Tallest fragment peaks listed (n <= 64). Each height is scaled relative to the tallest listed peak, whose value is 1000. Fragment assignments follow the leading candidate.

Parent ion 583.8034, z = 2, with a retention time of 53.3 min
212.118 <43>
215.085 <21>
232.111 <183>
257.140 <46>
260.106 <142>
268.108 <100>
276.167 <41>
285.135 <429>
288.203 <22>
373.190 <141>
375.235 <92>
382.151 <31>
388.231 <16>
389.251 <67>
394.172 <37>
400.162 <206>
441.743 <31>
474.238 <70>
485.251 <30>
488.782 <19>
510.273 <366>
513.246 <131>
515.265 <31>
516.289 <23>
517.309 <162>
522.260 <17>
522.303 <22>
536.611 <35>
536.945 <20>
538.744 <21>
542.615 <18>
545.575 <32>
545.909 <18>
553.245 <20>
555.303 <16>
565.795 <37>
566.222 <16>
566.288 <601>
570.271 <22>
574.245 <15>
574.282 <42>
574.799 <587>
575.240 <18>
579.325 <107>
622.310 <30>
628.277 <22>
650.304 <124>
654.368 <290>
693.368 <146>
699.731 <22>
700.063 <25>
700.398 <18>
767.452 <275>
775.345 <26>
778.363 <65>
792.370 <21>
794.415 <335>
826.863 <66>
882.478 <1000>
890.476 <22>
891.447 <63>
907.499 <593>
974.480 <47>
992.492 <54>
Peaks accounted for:
- y2 +IR, 288.20
- y3 +S, 375.24
- y4 +F, 522.30
- y5 +G, 579.33
- y6 +N, 693.37
- y7 +T, 794.42
- y8 +L, 907.50
- b2 +C[Carbamidomethyl]V, 260.11
- b3 +L, 373.19
- b4 +T, 474.24
- b7 +NGF, 792.37
- b9 +SI, 992.49
- y8-NH3, 890.48
- b5-H2O, 570.27
- b6-NH3, 628.28
- b7-NH3, 775.35
- b9-H2O, 974.48
- a2, 232.11
- precursor-H2O 2+, 574.80
Matches:
1) C[Carbamidomethyl]VLTNGFSIR	0.99
Mods: carbamidomethylation on C1; Elemental formula: C50H83N15O15S; Calculated mass: 1165.5914 Da; Mass error: +0.7 ppm; Bond coverage: 8 of 9; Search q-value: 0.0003; Precursor neutral mass: 1165.592 Da; Residues whose order the peaks leave open: C1-V2

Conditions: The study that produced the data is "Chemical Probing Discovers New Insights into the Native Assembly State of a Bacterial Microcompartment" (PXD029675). organism=Salmonella enterica subsp. enterica serovar Typhimurium str. LT2. Sample details: strain: LT2; treatment: DSSO cross-linker. The peptides result from digestion with trypsin. Note that the data were acquired on Orbitrap Fusion Lumos with CID fragmentation.